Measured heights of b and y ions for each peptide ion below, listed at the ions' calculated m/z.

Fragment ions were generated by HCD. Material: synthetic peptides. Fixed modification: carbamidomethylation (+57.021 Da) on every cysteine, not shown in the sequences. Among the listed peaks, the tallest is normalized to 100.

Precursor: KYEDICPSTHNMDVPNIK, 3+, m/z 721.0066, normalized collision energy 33
moz: 147.113; int: 43; label: y1+
moz: 260.197; int: 22; label: y2+
moz: 292.166; int: 11; label: b2+
moz: 343.198; int: 4; label: y6++
moz: 374.240; int: 9; label: y3+
moz: 421.208; int: 11; label: b3+
moz: 471.293; int: 100; label: y4+
moz: 534.269; int: 16; label: y9++
moz: 536.235; int: 14; label: b4+
moz: 570.361; int: 32; label: y5+
moz: 616.274; int: 5; label: b10++
moz: 649.319; int: 16; label: b5+
moz: 673.296; int: 12; label: b11++
moz: 676.835; int: 30; label: y12++
moz: 685.388; int: 10; label: y6+
moz: 738.816; int: 4; label: b12++
moz: 756.850; int: 16; label: y13++
moz: 796.329; int: 54; label: b13++
moz: 809.350; int: 19; label: b6+
moz: 813.392; int: 3; label: y14++
moz: 816.428; int: 14; label: y7+
moz: 845.864; int: 29; label: b14++
moz: 870.906; int: 6; label: y15++
moz: 894.390; int: 3; label: b15++
moz: 930.471; int: 30; label: y8+
moz: 935.427; int: 16; label: y16++
moz: 951.411; int: 6; label: b16++
moz: 993.435; int: 4; label: b8+
moz: 1016.959; int: 12; label: y17++
moz: 1067.530; int: 21; label: y9+
moz: 1094.482; int: 24; label: b9+
moz: 1168.578; int: 7; label: y10+
moz: 1231.541; int: 3; label: b10+
moz: 1255.610; int: 5; label: y11+
moz: 1352.663; int: 37; label: y12+
moz: 1512.693; int: 7; label: y13+
moz: 1591.652; int: 3; label: b13+
moz: 1690.720; int: 6; label: b14+

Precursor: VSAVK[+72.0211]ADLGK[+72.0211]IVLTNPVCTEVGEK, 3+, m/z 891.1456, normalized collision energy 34
moz: 147.113; int: 73; label: y1+
moz: 187.108; int: 42; label: b2+
moz: 258.145; int: 100; label: b3+
moz: 333.177; int: 35; label: y3+
moz: 357.213; int: 30; label: b4+
moz: 432.245; int: 22; label: y4+
moz: 557.311; int: 29; label: b10++
moz: 557.329; int: 29; label: b5+
moz: 662.336; int: 21; label: y6+
moz: 743.393; int: 43; label: b7+
moz: 856.477; int: 54; label: b8+
moz: 913.499; int: 24; label: b9+
moz: 1113.615; int: 80; label: b10+

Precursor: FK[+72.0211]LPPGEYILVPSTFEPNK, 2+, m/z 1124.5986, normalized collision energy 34
moz: 147.113; int: 6; label: y1+
moz: 261.156; int: 11; label: y2+
moz: 348.192; int: 78; label: b2+
moz: 358.208; int: 79; label: y3+
moz: 461.276; int: 23; label: b3+
moz: 487.251; int: 9; label: y4+
moz: 634.320; int: 5; label: y5+
moz: 735.367; int: 3; label: y6+
moz: 822.399; int: 4; label: y7+
moz: 845.938; int: 2; label: y15++
moz: 894.464; int: 73; label: y16++
moz: 919.452; int: 100; label: y8+
moz: 1004.509; int: 2; label: b8+
moz: 1018.520; int: 20; label: y9+
moz: 1117.593; int: 2; label: b9+
moz: 1131.604; int: 20; label: y10+
moz: 1230.677; int: 2; label: b10+
moz: 1244.688; int: 7; label: y11+
moz: 1329.745; int: 2; label: b11+
moz: 1407.752; int: 7; label: y12+
moz: 1593.816; int: 5; label: y14+
moz: 1690.869; int: 10; label: y15+
moz: 1787.921; int: 16; label: y16+

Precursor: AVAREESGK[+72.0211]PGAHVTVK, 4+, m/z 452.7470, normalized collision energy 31
moz: 147.113; int: 28; label: y1+
moz: 171.113; int: 37; label: b2+
moz: 199.629; int: 1; label: b4++
moz: 223.652; int: 1; label: y4++
moz: 242.150; int: 1; label: b3+
moz: 246.181; int: 4; label: y2+
moz: 264.150; int: 1; label: b5++
moz: 270.161; int: 6; label: y8+++
moz: 292.182; int: 3; label: y5++
moz: 327.700; int: 1; label: y6++
moz: 336.866; int: 1; label: y9+++
moz: 347.229; int: 10; label: y3+
moz: 356.211; int: 4; label: y7++
moz: 372.188; int: 1; label: b7++
moz: 384.884; int: 1; label: y11+++
moz: 404.737; int: 100; label: y8++
moz: 446.297; int: 14; label: y4+
moz: 454.897; int: 1; label: b13+++
moz: 500.757; int: 1; label: b9++
moz: 504.795; int: 3; label: y9++
moz: 522.946; int: 2; label: y14+++
moz: 527.294; int: 1; label: b5+
moz: 533.306; int: 2; label: y10++
moz: 546.625; int: 49; label: y15+++
moz: 576.822; int: 3; label: y11++
moz: 579.648; int: 2; label: y16+++
moz: 583.356; int: 9; label: y5+
moz: 613.312; int: 1; label: b12++
moz: 654.393; int: 7; label: y6+
moz: 656.336; int: 5; label: b6+
moz: 705.865; int: 1; label: y13++
moz: 711.415; int: 20; label: y7+
moz: 731.376; int: 1; label: b14++
moz: 743.368; int: 1; label: b7+
moz: 800.390; int: 3; label: b8+
moz: 808.468; int: 99; label: y8+
moz: 819.434; int: 1; label: y15++
moz: 1000.506; int: 3; label: b9+
moz: 1008.584; int: 1; label: y9+
moz: 1065.605; int: 1; label: y10+
moz: 1154.580; int: 2; label: b11+
moz: 1225.617; int: 1; label: b12+

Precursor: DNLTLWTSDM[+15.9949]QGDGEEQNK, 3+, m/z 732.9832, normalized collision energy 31
moz: 147.113; int: 44; label: y1+
moz: 195.111; int: 1; label: y3++
moz: 230.077; int: 100; label: b2+
moz: 261.156; int: 27; label: y2+
moz: 343.161; int: 24; label: b3+
moz: 389.214; int: 4; label: y3+
moz: 444.209; int: 39; label: b4+
moz: 518.257; int: 23; label: y4+
moz: 576.235; int: 13; label: y10++
moz: 647.299; int: 3; label: y5+
moz: 677.265; int: 9; label: y12++
moz: 704.321; int: 46; label: y6+
moz: 727.789; int: 16; label: y13++
moz: 743.372; int: 11; label: b6+
moz: 819.348; int: 14; label: y7+
moz: 820.828; int: 3; label: y14++
moz: 844.420; int: 4; label: b7+
moz: 876.369; int: 56; label: y8+
moz: 877.370; int: 19; label: y15++
moz: 931.452; int: 1; label: b8+
moz: 1004.428; int: 1; label: y9+
moz: 1046.479; int: 3; label: b9+
moz: 1151.463; int: 6; label: y10+
moz: 1266.490; int: 2; label: y11+
moz: 1353.522; int: 16; label: y12+
moz: 1454.570; int: 2; label: y13+

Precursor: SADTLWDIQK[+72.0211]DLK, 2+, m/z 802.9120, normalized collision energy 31
moz: 147.113; int: 61; label: y1+
moz: 159.076; int: 90; label: b2+
moz: 260.197; int: 36; label: y2+
moz: 274.103; int: 59; label: b3+
moz: 375.151; int: 72; label: b4+
moz: 559.298; int: 76; label: y8++
moz: 575.340; int: 64; label: y4+
moz: 615.840; int: 11; label: y9++
moz: 666.364; int: 42; label: y10++
moz: 674.314; int: 45; label: b6+
moz: 703.398; int: 38; label: y5+
moz: 759.396; int: 3; label: y12++
moz: 816.483; int: 58; label: y6+
moz: 931.509; int: 100; label: y7+
moz: 1117.589; int: 98; label: y8+
moz: 1230.600; int: 2; label: b10+
moz: 1230.673; int: 6; label: y9+
moz: 1331.721; int: 32; label: y10+

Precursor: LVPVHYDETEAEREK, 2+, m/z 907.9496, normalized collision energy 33
moz: 147.113; int: 26; label: y1+
moz: 213.160; int: 32; label: b2+
moz: 276.155; int: 19; label: y2+
moz: 310.213; int: 27; label: b3+
moz: 432.257; int: 28; label: y3+
moz: 703.813; int: 95; label: y11++
moz: 753.347; int: 27; label: y12++
moz: 761.379; int: 20; label: y6+
moz: 801.873; int: 53; label: y13++
moz: 991.469; int: 32; label: y8+
moz: 1106.496; int: 100; label: y9+
moz: 1269.559; int: 80; label: y10+
moz: 1406.618; int: 39; label: y11+

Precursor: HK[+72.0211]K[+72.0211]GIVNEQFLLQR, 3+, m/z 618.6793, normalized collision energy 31
moz: 175.119; int: 100; label: y1+
moz: 269.653; int: 12; label: b3++
moz: 298.164; int: 17; label: b4++
moz: 338.182; int: 26; label: b2+
moz: 338.711; int: 4; label: y5++
moz: 354.706; int: 8; label: b5++
moz: 404.240; int: 10; label: b6++
moz: 416.262; int: 44; label: y3+
moz: 461.261; int: 8; label: b7++
moz: 467.261; int: 1; label: y7++
moz: 524.283; int: 4; label: y8++
moz: 525.783; int: 27; label: b8++
moz: 529.346; int: 47; label: y4+
moz: 538.298; int: 12; label: b3+
moz: 589.812; int: 3; label: b9++
moz: 595.320; int: 27; label: b4+
moz: 663.346; int: 5; label: b10++
moz: 676.414; int: 71; label: y5+
moz: 708.404; int: 74; label: b5+
moz: 776.430; int: 2; label: b12++
moz: 804.473; int: 31; label: y6+
moz: 807.472; int: 38; label: b6+
moz: 840.459; int: 5; label: b13++
moz: 921.515; int: 17; label: b7+
moz: 933.515; int: 20; label: y7+
moz: 1047.558; int: 31; label: y8+
moz: 1050.558; int: 9; label: b8+
moz: 1146.627; int: 4; label: y9+
moz: 1178.616; int: 6; label: b9+
moz: 1438.769; int: 1; label: b11+

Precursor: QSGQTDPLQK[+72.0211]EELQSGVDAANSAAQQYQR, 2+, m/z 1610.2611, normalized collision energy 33
moz: 175.119; int: 55; label: y1+
moz: 273.119; int: 23; label: b3+
moz: 303.178; int: 50; label: y2+
moz: 466.241; int: 51; label: y3+
moz: 594.299; int: 66; label: y4+
moz: 617.253; int: 33; label: b6+
moz: 722.358; int: 40; label: y5+
moz: 793.395; int: 96; label: y6+
moz: 827.389; int: 35; label: b8+
moz: 864.432; int: 33; label: y7+
moz: 951.464; int: 62; label: y8+
moz: 955.448; int: 20; label: b9+
moz: 1065.507; int: 72; label: y9+
moz: 1136.544; int: 79; label: y10+
moz: 1207.581; int: 100; label: y11+
moz: 1322.608; int: 90; label: y12+
moz: 1410.176; int: 17; label: y25++
moz: 1421.677; int: 21; label: y13+
moz: 1478.698; int: 54; label: y14+
moz: 1565.730; int: 75; label: y15+
moz: 1693.789; int: 42; label: y16+
moz: 1935.916; int: 28; label: y18+

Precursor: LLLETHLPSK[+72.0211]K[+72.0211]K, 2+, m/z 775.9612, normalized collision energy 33
moz: 147.113; int: 20; label: y1+
moz: 227.175; int: 53; label: b2+
moz: 340.259; int: 9; label: b3+
moz: 347.229; int: 13; label: y2+
moz: 547.345; int: 12; label: y3+
moz: 634.377; int: 13; label: y4+
moz: 662.877; int: 17; label: y10++
moz: 707.409; int: 24; label: b6+
moz: 731.430; int: 100; label: y5+
moz: 820.493; int: 20; label: b7+
moz: 844.514; int: 22; label: y6+
moz: 981.573; int: 25; label: y7+
moz: 1082.620; int: 16; label: y8+
moz: 1211.663; int: 16; label: y9+